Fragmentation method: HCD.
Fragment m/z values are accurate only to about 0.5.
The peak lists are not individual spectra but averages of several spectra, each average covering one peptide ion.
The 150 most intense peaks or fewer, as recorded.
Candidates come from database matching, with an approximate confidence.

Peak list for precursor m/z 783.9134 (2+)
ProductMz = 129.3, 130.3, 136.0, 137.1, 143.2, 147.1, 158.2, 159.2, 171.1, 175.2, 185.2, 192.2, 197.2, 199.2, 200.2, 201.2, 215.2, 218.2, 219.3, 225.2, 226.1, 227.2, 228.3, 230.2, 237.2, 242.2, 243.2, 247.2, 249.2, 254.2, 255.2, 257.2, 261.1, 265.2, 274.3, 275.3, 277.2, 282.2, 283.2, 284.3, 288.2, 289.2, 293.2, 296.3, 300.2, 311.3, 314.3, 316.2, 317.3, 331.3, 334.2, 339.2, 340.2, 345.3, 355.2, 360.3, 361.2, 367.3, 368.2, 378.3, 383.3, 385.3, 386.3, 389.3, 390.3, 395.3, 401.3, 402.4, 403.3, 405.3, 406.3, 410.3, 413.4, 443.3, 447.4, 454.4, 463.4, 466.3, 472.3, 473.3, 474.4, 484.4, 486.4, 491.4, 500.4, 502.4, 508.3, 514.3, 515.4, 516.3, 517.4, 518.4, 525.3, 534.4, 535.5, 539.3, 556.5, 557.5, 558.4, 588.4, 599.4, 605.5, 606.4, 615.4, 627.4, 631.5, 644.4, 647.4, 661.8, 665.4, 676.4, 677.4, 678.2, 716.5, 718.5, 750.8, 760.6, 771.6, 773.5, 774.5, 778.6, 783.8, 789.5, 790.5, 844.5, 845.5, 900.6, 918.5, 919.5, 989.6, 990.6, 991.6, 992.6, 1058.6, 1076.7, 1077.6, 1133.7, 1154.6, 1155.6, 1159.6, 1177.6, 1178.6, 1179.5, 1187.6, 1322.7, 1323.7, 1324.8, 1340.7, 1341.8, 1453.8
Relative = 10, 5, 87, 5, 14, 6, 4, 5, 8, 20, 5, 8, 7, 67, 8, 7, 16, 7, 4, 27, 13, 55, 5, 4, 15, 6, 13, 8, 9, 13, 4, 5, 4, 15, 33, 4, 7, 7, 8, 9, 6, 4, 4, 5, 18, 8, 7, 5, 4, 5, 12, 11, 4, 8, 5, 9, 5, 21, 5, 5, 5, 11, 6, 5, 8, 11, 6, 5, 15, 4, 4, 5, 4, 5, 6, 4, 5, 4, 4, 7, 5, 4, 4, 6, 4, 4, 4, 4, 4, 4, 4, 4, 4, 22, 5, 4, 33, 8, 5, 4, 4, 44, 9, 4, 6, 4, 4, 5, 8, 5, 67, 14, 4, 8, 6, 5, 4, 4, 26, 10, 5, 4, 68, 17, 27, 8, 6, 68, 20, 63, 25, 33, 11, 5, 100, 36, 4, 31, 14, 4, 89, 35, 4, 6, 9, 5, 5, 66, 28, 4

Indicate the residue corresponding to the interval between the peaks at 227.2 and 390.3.
The difference is 163.1, which corresponds to tyrosine (Y), residue mass 163.1.

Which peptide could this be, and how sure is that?
LLYTSAELAAMEVR
How sure: 99%
Close rivals: none

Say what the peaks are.
175.2 y1; 274.3 y2; 403.3 y3; 534.4 y4; 605.5 y5; 676.4 y6; 789.5 y7; 395.3 y7(2+); 918.5 y8; 989.6 y9; 1076.7 y10; 1177.6 y11; 1340.7 y12; 1453.8 y13; 227.2 b2; 390.3 b3; 491.4 b4; 778.6 b7; 158.2 y1-NH3; 257.2 y2-NH3; 385.3 y3-H2O; 771.6 y7-H2O; 900.6 y8-H2O; 1058.6 y10-H2O; 1159.6 y11-H2O; 1322.7 y12-H2O; 473.3 b4-H2O; 631.5 b6-H2O; 199.2 a2; 463.4 a4; 136.0 immonium Y; 535.5 y4+i; 606.4 y5+i; 677.4 y6+i; 790.5 y7+i; 919.5 y8+i; 990.6 y9+i; 1077.6 y10+i; 1178.6 y11+i; 1341.8 y12+i